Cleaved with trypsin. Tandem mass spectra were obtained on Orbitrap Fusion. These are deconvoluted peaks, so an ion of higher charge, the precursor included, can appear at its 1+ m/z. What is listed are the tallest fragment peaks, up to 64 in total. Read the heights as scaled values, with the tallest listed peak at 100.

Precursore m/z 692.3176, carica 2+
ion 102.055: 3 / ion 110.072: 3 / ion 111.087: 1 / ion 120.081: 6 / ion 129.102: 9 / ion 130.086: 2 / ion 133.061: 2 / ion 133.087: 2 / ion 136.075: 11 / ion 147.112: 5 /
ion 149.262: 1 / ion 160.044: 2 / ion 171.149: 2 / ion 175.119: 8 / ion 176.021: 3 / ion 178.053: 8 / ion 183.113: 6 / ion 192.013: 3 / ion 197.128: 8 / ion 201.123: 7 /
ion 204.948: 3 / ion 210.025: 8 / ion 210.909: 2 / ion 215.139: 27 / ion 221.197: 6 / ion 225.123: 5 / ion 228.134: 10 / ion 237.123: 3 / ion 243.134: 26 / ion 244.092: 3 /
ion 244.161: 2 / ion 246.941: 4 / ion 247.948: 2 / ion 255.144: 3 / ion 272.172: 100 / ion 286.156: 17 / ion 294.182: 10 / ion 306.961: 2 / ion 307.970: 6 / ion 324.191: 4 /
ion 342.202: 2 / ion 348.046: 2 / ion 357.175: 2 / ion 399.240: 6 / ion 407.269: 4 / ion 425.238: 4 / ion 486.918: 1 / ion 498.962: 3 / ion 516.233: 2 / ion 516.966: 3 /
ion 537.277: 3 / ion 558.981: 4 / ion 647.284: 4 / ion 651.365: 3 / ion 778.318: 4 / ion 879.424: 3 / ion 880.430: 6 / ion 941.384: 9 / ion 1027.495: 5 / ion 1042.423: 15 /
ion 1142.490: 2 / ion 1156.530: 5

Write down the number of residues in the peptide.
11 amino acid residues.

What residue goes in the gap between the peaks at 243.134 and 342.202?
A residue mass of 99.068, that of valine (V), matches the observed gap of 99.068.

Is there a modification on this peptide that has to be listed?
No modifications to list.

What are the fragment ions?
y1 +R (175.119); y2 +P (272.172); y4 +ED (516.233); y5 +M (647.284); y6 +M (778.318); y7 +Y (941.384); y8 +T (1042.423); b2 +EL (243.134); b3 +V (342.202); y2-NH3 (255.144); b2-H2O (225.123); b3-H2O (324.191); b4-H2O (425.238); a1 (102.055); a2 (215.139); int VT-H2O (183.113); int VT (201.123); imm. Y (136.075)

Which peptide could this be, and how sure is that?
ELVTYMMEDPR 99%

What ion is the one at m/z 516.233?
Identity of m/z 516.233: y4 - the last 4 residues (EDPR), charge 1+.

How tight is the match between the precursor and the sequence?
Error in ppm: -0.3 (calculated m/z 692.3178).